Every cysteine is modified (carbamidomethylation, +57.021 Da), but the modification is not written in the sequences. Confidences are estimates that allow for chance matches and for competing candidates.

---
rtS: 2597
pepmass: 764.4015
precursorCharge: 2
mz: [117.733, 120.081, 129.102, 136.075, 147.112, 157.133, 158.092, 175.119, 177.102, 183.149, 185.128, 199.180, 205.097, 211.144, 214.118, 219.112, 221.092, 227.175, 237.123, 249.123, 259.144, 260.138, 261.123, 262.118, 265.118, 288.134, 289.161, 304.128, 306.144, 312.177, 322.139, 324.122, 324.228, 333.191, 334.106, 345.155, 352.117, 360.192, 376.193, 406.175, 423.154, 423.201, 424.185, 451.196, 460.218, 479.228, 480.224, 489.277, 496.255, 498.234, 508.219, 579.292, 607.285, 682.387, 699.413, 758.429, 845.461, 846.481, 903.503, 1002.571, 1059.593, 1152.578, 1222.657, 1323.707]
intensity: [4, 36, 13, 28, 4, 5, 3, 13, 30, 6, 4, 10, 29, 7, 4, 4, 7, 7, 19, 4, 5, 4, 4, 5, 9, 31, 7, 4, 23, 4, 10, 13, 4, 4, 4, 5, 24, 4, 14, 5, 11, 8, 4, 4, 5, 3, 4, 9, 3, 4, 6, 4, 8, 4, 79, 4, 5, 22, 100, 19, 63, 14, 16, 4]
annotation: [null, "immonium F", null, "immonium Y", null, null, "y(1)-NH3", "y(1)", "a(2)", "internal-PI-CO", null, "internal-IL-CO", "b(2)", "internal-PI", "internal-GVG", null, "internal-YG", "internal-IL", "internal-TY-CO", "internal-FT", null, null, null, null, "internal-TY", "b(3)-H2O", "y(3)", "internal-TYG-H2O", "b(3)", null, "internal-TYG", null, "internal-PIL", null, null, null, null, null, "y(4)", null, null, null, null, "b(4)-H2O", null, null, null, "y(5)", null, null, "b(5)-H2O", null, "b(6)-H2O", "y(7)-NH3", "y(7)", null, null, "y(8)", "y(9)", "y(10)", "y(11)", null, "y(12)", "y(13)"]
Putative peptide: GFTYGVGFPILSGGR
Reliability: firm
Modifications: none; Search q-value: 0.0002; From protein: ATP phosphoribosyltransferase regulatory subunit (hisZ, A3DJE9); Organism: Acetivibrio thermocellus; Precursor neutral mass: 1526.788 Da; Residues the ladder does not order: G1-F2, P9-I10

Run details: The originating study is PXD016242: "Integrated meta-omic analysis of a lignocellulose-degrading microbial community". The sample: organism: SEM1b microbial consortium (Ruminiclostridium thermocellum, Coprothermobacter proteolyticus, Methanothermobacter thermautotrophicus and others); material: cells from culture; medium: spruce cellulose medium; time: 13 h. Proteins were digested with trypsin. Tandem mass spectra were obtained on Q Exactive by means of HCD fragmentation.